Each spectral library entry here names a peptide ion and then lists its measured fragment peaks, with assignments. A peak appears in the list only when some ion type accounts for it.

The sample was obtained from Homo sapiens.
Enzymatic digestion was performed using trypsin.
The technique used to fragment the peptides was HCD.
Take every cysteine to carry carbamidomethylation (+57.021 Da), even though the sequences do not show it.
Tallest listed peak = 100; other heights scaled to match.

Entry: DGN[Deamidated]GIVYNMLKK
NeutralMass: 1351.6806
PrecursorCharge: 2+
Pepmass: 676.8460
MZ: [129.102, 130.086, 136.076, 145.060, 147.112, 173.055, 275.207, 278.113, 286.139, 327.093, 345.103, 359.173, 377.180, 388.289, 409.151, 430.192, 440.177, 448.258, 458.185, 508.221, 519.330, 522.238, 533.309, 590.822, 633.371, 796.437, 895.503, 1008.584]
i: [44, 17, 12, 26, 19, 32, 24, 16, 11, 21, 43, 16, 21, 11, 23, 29, 6, 19, 16, 11, 13, 13, 22, 15, 27, 71, 100, 12]
annotation: ["y1-H2O", "y1-NH3", "imm. Y", "a2", "y1", "b2", "y2", "internal YN", "internal N[Deamidated]GI", "b4-H2O", "b4", "internal NML", "internal VYN", "y3", "internal YNM", "a5", "b5-H2O", "y7++", "b5", "internal VYNM", "y4", "internal YNML", "y9++", "y10++", "y5", "y6", "y7", "y8"]
Conf.: near certain

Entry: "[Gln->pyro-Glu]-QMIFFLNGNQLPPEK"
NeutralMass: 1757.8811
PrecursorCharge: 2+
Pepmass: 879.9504
MZ: [120.081, 129.102, 147.113, 233.164, 258.144, 261.159, 267.149, 295.143, 324.155, 328.168, 356.163, 373.208, 414.171, 452.249, 470.260, 475.237, 503.232, 583.344, 622.305, 650.299, 763.385, 825.446, 882.466, 934.455, 979.484, 996.509, 1092.571, 1109.592, 1159.521, 1176.551, 1256.662, 1289.631]
i: [23, 2, 3, 4, 2, 3, 4, 3, 3, 6, 24, 12, 2, 7, 100, 7, 34, 4, 2, 13, 3, 2, 9, 3, 3, 16, 2, 12, 2, 5, 5, 2]
annotation: ["imm. F", "y1-H2O", "y1", "internal IF-CO", "y2-H2O", "internal IF", "internal FF-CO", "internal FF", "internal PPE", "a3", "b3", "y3", "internal NGNQ", "y4-H2O", "y4", "a4", "b4", "y5", "a5", "b5", "b6", "y7", "y8", "b8", "y9-NH3", "y9", "y10-NH3", "y10", "b10-NH3", "b10", "y11", "b11"]
Conf.: near certain

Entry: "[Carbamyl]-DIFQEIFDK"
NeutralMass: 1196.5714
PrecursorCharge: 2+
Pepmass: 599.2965
MZ: [101.071, 102.055, 120.081, 129.102, 130.087, 131.045, 147.113, 159.040, 244.129, 258.109, 262.140, 272.124, 276.135, 371.192, 405.176, 409.209, 419.193, 463.734, 518.260, 522.294, 651.336, 761.383, 762.366, 779.393, 926.461]
i: [7, 6, 100, 18, 14, 11, 26, 10, 11, 12, 26, 38, 20, 7, 21, 39, 8, 6, 10, 23, 27, 7, 21, 30, 57]
annotation: ["imm. Q", "imm. E", "imm. F", "y1-H2O", "y1-NH3", "a1", "y1", "b1", "a2", "internal QE", "y2", "b2", "internal FQ", "internal QEI", "internal FQE", "y3", "b3", "y7++", "internal IFQE", "y4", "y5", "y6-H2O", "y6-NH3", "y6", "y7"]
Conf.: near certain